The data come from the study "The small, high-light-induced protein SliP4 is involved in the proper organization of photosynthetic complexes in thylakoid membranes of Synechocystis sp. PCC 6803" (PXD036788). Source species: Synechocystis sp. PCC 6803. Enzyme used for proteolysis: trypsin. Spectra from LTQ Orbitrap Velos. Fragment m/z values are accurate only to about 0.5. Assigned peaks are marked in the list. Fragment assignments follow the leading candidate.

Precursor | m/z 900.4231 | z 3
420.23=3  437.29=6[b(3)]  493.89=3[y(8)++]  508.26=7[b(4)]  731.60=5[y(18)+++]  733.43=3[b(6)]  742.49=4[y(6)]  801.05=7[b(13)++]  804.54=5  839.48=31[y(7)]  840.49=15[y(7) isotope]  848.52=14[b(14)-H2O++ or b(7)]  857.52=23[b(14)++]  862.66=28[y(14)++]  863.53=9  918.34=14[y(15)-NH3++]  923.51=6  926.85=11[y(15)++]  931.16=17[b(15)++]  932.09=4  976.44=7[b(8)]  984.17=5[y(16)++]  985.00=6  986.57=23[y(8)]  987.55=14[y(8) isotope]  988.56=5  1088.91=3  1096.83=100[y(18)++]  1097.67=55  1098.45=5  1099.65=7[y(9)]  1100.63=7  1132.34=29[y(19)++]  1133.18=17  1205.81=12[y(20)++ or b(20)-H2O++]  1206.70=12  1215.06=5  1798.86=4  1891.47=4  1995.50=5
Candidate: AW(+31.99)M(+15.99)APQDQPHENFIFPEEVLPR
Assignment confidence: weak
Alternative assignments: none found
Neutral mass: 2698.247 Da